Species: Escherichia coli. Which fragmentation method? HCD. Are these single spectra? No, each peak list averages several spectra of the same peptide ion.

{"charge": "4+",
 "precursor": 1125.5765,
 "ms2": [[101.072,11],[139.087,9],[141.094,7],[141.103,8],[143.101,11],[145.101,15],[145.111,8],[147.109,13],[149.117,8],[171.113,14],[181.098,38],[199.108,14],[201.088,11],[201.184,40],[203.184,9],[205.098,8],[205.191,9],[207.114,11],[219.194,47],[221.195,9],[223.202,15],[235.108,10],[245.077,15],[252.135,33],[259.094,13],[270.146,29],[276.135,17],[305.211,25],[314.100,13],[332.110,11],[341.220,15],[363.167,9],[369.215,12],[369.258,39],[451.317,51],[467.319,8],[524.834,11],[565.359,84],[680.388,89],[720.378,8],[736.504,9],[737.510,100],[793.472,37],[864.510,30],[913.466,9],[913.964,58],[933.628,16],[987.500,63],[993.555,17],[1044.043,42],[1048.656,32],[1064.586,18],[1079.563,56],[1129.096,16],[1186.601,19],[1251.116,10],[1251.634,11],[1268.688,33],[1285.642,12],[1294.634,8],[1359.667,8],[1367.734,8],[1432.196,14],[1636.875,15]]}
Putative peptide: [iTRAQ8plex]-K[iTRAQ8plex]PVN[Deamidated]SWTC[Carbamidomethyl]EDFLAVDESFQPTAVGFAEALN[Deamidated]NK[iTRAQ8plex], highly likely, 95%
Modified residues: an iTRAQ 8-plex tag on the N-terminus, an iTRAQ 8-plex tag on K1, deamidation on N4, carbamidomethylation on C8, deamidation on N30 and an iTRAQ 8-plex tag on K32; Protein match: Acid stress chaperone HdeA (hdeA, P0AES9); Stretches of unproven order: P2-V3, S5-D10, F18-Q19, P20-A22, G24-F25
Fragment matches: 101.072 (immonium Q) | 171.113 (int. AV) | 181.098 (int. PT-H2O) | 199.108 (int. PT) | 201.088 (int. AE) | 205.098 (int. GF) | 207.114 (int. SF-CO) | 235.108 (int. SF) | 245.077 (int. ED) | 252.135 (int. PTA-H2O) | 270.146 (int. PTA) | 276.135 (int. FQ) | 305.211 (intact tag) | 314.100 (int. DES-H2O) | 332.110 (int. DES) | 363.167 (int. SFQ) | 369.215 (int. PTAV) | 369.258 (b(1)++) | 451.317 (y(1)) | 467.319 (b(3)++) | 524.834 (b(4)++) | 565.359 (y(2)) | 680.388 (y(3)) | 737.510 (b(1)) | 793.472 (y(4)) | 864.510 (y(5)) | 913.964 (b(10)++) | 933.628 (b(3)) | 987.500 (b(11)++) | 993.555 (y(6)) | 1044.043 (b(12)++) | 1048.656 (b(4)) | 1064.586 (y(7)) | 1079.563 (b(13)++) | 1129.096 (b(14)++) | 1186.601 (b(15)++) | 1251.116 (b(16)++) | 1251.634 (y(9)-NH3) | 1268.688 (y(9)) | 1285.642 (b(17)-H2O++) | 1294.634 (b(17)++) | 1359.667 (b(18)-NH3++) | 1367.734 (y(10)) | 1432.196 (b(19)++) | 1636.875 (y(13))